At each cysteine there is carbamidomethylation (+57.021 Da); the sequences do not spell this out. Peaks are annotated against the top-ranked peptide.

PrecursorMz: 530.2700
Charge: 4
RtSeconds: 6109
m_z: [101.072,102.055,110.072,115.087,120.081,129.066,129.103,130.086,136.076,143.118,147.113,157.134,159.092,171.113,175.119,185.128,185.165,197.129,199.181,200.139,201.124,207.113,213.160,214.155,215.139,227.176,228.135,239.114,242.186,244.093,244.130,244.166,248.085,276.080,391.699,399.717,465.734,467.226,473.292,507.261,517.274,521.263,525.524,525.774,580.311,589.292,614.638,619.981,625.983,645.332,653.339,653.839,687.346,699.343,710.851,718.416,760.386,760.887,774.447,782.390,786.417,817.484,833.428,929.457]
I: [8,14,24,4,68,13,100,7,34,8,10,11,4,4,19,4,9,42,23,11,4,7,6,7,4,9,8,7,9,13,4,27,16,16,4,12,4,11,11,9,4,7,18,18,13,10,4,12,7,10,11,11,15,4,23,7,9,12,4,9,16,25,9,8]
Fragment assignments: 120.081: imm(F), 110.072: imm(H), 710.851: y11^2+, 175.119: y1, 525.524: precursor-H2O^4+, 525.774: precursor-NH3^4+, 102.055: imm(E), 580.311: b5-H2O, 760.887: y12^2+ 13C, 653.839: y10^2+ 13C, 653.339: y10^2+, 467.226: b4-H2O, 589.292: y9^2+, 645.332: y5, 782.390: y6, 507.261: y12^3+, 760.386: y12^2+, 101.072: a1, 929.457: y7, 214.155: a2, 625.983: y15^3+, 517.274: y4, 391.699: y6^2+
Proposed peptide: QIENIVDKTFFHQENVR as its M+1 isotope, possible, 45%; QIEN(+0.98)IVDKTFFHQENVR, unlikely, 30%; Q(+0.98)IENIVDKTFFHQENVR, unlikely, 10%
From protein: Large subunit GTPase 1 homolog (LSG1, Q9H089) | Residues: 587-603 | Organism: Homo sapiens

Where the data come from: Organism: Homo sapiens. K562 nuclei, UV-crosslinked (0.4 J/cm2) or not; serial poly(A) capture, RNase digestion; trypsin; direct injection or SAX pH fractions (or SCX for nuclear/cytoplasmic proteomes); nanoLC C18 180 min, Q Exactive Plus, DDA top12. Conditions of this sample: strain: K562; material: nuclear fraction; extract: total protein; method: nanoLC-MS/MS Q Exactive Plus, data-dependent. Proteolytic enzyme: trypsin. How were the ions fragmented? By HCD.